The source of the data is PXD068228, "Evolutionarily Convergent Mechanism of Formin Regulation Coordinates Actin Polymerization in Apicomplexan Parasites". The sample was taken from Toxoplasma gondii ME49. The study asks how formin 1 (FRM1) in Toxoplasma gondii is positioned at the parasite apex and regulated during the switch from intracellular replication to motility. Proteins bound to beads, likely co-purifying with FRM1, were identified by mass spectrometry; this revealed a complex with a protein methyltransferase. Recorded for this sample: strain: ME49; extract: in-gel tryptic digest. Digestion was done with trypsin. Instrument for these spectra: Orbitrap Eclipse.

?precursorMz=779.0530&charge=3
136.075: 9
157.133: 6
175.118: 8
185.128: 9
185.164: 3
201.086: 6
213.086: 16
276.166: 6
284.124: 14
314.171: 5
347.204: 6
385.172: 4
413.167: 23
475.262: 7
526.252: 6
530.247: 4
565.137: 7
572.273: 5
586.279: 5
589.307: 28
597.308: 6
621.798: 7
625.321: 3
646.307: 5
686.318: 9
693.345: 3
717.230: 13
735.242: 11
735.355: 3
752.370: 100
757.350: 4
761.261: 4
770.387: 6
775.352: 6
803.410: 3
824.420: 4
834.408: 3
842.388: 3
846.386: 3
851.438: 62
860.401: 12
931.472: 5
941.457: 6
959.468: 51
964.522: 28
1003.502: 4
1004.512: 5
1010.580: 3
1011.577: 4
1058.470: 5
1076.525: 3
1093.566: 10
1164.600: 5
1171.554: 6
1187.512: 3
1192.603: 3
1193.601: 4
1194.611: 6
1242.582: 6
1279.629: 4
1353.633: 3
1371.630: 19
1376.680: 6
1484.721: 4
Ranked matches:
* LAETDKSDVPDAELVYNQATR - 99%
PTMs: none
Molecular formula: C99H159N27O38
Theoretical neutral mass: 2334.1339 Da
Matched intensity: 79%
Cleavages seen: 16 of 20
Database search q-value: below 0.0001
From protein: Apical complex lysine methyltransferase (TGME49_216080, A0A125YQK8)
Taxon: Toxoplasma gondii
Measured neutral mass: 2334.137 Da
Ions assigned:
136.075: imm. Y
157.133: a2
175.118: y1
185.128: b2
201.086: internal AE
213.086: internal PD
276.166: y2
284.124: internal PDA
314.171: b3
347.204: y3
413.167: internal PDAE
475.262: y4
526.252: internal PDAEL
530.247: b5
586.279: b11^2+
589.307: y5
621.798: b12^2+
625.321: internal PDAELV
686.318: b13^2+
752.370: y6
834.408: y7-NH3
842.388: b8-H2O
851.438: y7
860.401: b8
931.472: a9
941.457: b9-H2O
959.468: b9
964.522: y8
1093.566: y9
1164.600: y10
1171.554: b11
1242.582: b12
1279.629: y11
1371.630: b13
1376.680: y12
1484.721: b14